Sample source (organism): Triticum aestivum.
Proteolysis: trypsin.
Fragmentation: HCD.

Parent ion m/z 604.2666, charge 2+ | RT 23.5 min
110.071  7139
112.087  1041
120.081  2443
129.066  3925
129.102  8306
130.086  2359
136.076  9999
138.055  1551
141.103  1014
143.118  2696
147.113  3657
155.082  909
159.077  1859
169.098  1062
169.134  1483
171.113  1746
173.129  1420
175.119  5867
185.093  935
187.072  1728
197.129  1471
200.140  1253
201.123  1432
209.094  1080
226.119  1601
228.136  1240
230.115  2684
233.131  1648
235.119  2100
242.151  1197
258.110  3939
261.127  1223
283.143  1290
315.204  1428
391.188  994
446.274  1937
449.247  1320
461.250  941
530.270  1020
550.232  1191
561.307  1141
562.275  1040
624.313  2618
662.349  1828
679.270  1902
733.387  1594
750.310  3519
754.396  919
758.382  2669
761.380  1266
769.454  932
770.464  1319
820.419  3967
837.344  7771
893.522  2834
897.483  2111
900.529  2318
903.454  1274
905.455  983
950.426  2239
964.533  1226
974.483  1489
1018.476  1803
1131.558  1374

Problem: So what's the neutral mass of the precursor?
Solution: Subtract 1.00728 from the m/z and multiply the result by 2: 1206.519 Da.

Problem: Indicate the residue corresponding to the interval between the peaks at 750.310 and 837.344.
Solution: It works out to 87.034, which fits serine (S) (residue mass 87.032).

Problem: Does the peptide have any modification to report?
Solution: None to report.

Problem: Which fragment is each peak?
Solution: 837.34 y7 | 175.12 y1 | 258.11 b3 | 129.07 b2 | 750.31 y6 | 230.12 a3 | 950.43 y8 | 679.27 y5 | 550.23 y4 | 112.09 R-NH3 immonium

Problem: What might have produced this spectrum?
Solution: AGELSAEEMDR (confidence 0.99)
Probable second peptide in the scan: M(+15.99)LSPHVLGEAHYNTAR (3+), giving 261.13 b2 | 461.25 y4 | 624.31 y5 | 1018.48 y9 | 1131.56 y10